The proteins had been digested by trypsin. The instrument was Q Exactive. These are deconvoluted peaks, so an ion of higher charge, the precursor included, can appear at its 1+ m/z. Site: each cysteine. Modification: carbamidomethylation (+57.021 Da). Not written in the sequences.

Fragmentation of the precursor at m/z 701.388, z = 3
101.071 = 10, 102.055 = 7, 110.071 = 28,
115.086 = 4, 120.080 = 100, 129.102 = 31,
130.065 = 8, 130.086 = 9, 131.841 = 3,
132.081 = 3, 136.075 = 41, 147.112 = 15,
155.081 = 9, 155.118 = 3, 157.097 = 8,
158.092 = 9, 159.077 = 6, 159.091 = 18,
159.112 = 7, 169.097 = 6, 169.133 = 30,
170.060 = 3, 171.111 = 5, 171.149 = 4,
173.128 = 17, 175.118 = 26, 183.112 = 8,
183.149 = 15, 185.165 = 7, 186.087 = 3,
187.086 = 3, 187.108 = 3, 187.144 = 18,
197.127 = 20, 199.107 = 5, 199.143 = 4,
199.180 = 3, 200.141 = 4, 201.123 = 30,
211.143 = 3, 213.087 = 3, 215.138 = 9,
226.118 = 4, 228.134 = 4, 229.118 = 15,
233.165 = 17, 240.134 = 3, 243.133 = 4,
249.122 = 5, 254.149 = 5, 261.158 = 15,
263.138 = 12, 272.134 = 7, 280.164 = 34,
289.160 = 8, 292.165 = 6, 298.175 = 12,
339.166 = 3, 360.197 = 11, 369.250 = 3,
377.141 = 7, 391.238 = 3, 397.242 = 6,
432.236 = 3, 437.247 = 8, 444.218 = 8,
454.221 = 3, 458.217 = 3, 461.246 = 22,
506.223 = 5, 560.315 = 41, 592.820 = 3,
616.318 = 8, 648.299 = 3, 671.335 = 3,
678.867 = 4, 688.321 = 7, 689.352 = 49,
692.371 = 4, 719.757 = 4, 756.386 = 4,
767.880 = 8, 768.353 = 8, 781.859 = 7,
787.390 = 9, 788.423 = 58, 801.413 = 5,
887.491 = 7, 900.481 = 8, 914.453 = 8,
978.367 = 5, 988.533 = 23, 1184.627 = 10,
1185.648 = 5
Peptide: IFTEAGVSIPVTVVEVTANR [confident, 99%]
Share of listed intensity explained: 45%
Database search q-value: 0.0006
Residues whose order the peaks leave open: I1-F2, T3-V11
Annotated peaks: imm. E 102.055, imm. F 120.080, y1-17 158.092, y1 175.118, int. AGV 228.134, a2 233.165, b2 261.158, y2-17 272.134, int. SIP-18 280.164, y2 289.160, int. SIP 298.175, y3 360.197, int. VSIP 397.242, y4-17 444.218, y4 461.246, y5 560.315, y6 689.352, b8-18 787.390, y7 788.423, y8 887.491, b9-18 900.481, y9 988.533